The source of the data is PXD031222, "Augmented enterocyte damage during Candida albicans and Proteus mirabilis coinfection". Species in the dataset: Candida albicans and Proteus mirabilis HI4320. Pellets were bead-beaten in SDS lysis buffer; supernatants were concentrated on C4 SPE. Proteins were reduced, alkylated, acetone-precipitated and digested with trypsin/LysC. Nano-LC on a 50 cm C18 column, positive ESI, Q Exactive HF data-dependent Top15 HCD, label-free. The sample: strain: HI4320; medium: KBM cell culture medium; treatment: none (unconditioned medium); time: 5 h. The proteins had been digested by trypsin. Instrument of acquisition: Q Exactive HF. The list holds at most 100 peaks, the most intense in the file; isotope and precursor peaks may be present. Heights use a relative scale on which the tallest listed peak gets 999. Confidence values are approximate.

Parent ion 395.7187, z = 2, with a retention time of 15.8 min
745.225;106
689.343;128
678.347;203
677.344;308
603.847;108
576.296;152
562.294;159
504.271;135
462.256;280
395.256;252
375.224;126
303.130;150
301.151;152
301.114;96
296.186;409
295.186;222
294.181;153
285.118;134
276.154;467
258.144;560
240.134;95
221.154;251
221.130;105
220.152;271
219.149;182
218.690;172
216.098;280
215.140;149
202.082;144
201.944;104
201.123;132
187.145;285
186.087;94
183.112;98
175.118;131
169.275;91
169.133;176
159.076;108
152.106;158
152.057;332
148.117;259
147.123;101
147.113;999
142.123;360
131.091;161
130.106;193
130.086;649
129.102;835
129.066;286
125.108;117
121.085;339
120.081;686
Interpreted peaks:
  147.113 y(1)
  276.154 y(2)
  375.224 y(3)
  462.256 y(4)
  576.296 y(5)
  677.344 y(6)
  215.140 b(2)
  129.102 y(1)-H2O
  130.086 y(1)-NH3
  258.144 y(2)-H2O
  187.145 a(2)
  285.118 internal TNS-H2O
  301.151 internal NSV
  303.130 internal TNS
  130.106 y(1)-H2O M+1
  131.091 y(1)-NH3 M+1
  148.117 y(1) M+1
  678.347 y(6) M+1
Match: LTNSVEK
Match probability: 0.99
Could also be: n/a
Calculated monoisotopic mass: 789.4232 Da
Cleavages seen: 6 of 6
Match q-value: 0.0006
Protein match: Amidohydrolase/metallopeptidase (PMI0287, B4EUM2)
Location: 310-316
Observed mass: 789.423 Da
Order not shown by the fragments: none